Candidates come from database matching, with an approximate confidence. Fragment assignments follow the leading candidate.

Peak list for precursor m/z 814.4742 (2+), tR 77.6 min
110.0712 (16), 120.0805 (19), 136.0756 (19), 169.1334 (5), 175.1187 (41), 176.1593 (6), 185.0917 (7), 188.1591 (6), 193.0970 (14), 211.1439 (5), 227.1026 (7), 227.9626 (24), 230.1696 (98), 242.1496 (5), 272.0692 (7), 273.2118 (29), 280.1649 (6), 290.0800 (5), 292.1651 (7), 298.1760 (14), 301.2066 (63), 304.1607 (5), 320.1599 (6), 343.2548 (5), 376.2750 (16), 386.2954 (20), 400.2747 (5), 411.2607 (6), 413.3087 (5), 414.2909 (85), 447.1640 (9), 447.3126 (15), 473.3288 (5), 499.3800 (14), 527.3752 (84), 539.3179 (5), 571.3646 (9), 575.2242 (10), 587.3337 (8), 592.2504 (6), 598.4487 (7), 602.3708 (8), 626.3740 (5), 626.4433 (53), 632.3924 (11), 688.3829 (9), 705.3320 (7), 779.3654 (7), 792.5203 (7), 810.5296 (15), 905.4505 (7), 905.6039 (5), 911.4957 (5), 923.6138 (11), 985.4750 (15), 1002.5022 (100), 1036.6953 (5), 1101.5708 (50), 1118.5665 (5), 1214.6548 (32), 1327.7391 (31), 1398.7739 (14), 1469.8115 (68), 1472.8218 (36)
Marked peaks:
  175.1187 y1
  185.0917 int PS
  230.1696 tag ion
  242.1496 int IQ
  272.0692 int C[Carbamidomethyl]E-H2O
  273.2118 a1
  280.1649 int PSL-H2O
  290.0800 int C[Carbamidomethyl]E
  298.1760 int PSL
  301.2066 b1
  304.1607 y2
  386.2954 a2
  411.2607 int PSLI
  414.2909 b2
  447.1640 y3-NH3
  499.3800 a3
  527.3752 b3
  539.3179 int PSLIQ
  575.2242 y4-NH3
  592.2504 y4
  598.4487 a4
  626.4433 b4
  705.3320 y5
  792.5203 b6-H2O
  810.5296 b6
  905.4505 y7
  905.6039 b7-H2O
  923.6138 b7
  985.4750 y8-NH3
  1002.5022 y8
  1036.6953 b8
  1101.5708 y9
  1214.6548 y10
  1327.7391 y11
Peptide: [TMT6plex]-ALIVPSLIQC[Carbamidomethyl]ER [very high, 99%]
PTMs: a TMT 6/10/11-plex tag on the N-terminus and carbamidomethylation on C10 | Precursor error: +0.5 ppm | Explained intensity: 70% | From protein: No-mechanoreceptor potential A long isoform (nompA, Q9BMD5) | Observed mass: 1626.934 Da

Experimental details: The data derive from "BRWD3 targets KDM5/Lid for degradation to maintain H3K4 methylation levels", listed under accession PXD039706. This sample is of Drosophila melanogaster origin. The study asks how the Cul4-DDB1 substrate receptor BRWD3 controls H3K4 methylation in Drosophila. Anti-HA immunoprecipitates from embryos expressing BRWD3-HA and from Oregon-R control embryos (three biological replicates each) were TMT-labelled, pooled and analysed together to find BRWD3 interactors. Sample conditions: material: embryos; time: 18-24 h after egg laying; extract: anti-HA immunoprecipitation; mixed conditions: BRWD3-HA IP and Oregon-R control IP, 3 replicates each. Protein cleavage by trypsin. Acquisition details: instrument Orbitrap Fusion, fragmentation HCD.